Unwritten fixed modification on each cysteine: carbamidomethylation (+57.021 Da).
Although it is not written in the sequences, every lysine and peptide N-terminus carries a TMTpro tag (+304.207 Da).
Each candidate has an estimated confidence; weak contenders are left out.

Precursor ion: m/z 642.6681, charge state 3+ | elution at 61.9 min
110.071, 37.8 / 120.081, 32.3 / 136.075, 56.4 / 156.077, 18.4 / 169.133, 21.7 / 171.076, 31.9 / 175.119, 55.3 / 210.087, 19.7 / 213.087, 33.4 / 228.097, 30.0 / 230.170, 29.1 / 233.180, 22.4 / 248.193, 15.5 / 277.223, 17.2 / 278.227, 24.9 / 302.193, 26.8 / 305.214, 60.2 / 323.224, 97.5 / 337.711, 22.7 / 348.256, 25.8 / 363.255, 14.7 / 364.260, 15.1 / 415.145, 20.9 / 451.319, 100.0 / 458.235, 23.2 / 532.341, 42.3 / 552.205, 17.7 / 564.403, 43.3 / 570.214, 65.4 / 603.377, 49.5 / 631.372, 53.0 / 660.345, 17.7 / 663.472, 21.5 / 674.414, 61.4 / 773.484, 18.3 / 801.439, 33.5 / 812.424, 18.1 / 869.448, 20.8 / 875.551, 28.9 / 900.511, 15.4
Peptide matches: {"VQAAVGTSAAPVPSDN[Deamidated]H": "likely"}
Neutral mass: 1924.982 Da
Interpreted peaks: y1 (156.077); y5 (570.214); b2 (532.341); b3 (603.377); b4 (674.414); b5 (773.484); y5-H2O (552.205); int(PSDN[Deamidated]) (415.145); imm. H (110.071); cleaved tag (305.214)

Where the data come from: Sampled organism(s): Homo sapiens. Digestion of the proteins employed trypsin. Instrument: Orbitrap Exploris 480, HCD.